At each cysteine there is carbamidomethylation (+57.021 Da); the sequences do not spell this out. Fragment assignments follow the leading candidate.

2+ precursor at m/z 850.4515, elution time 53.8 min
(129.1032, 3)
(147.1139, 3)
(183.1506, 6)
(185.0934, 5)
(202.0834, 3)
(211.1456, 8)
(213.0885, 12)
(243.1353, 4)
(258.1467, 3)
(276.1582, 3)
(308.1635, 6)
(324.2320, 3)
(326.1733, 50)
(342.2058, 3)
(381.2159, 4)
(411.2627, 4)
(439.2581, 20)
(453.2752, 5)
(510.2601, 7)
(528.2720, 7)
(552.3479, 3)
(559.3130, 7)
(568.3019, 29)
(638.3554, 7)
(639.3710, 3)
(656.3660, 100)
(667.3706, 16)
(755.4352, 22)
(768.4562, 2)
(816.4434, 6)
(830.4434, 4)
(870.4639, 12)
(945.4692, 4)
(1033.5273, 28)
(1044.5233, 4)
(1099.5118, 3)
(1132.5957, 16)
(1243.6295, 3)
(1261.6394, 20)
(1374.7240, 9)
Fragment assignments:
mz,ion
147.1139,y1
276.1582,y2
559.3130,y5
656.3660,y6
755.4352,y7
870.4639,y8
1033.5273,y9
1132.5957,y10
1261.6394,y11
1374.7240,y12
213.0885,b2
326.1733,b3
439.2581,b4
568.3019,b5
667.3706,b6
830.4434,b7
945.4692,b8
1044.5233,b9
129.1032,y1-H2O
258.1467,y2-H2O
638.3554,y6-H2O
1243.6295,y11-H2O
308.1635,b3-H2O
185.0934,a2
411.2627,a4
639.3710,a6
183.1506,internal PL-CO
211.1456,internal PL
243.1353,internal LE
324.2320,internal PLL
342.2058,internal LEV
381.2159,internal VPPS
453.2752,internal PLLE
510.2601,internal PPSVE
Best hit: DPLLEVYDVPPSVEK [confident, 99%]
Molecular formula: C78H122N16O26 | Calculated mass: 1698.8716 Da | Precursor mass error: +9.9 ppm | Bonds covered: 11 of 14 | Source protein: Breast cancer anti-estrogen resistance protein 1 (BCAR1, P56945) | Measured neutral mass: 1698.888 Da | Residues the ladder does not order: D1-P2, P11-V13

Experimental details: Sample species: Homo sapiens. Digestion was done with trypsin. Fragmentation was carried out by HCD.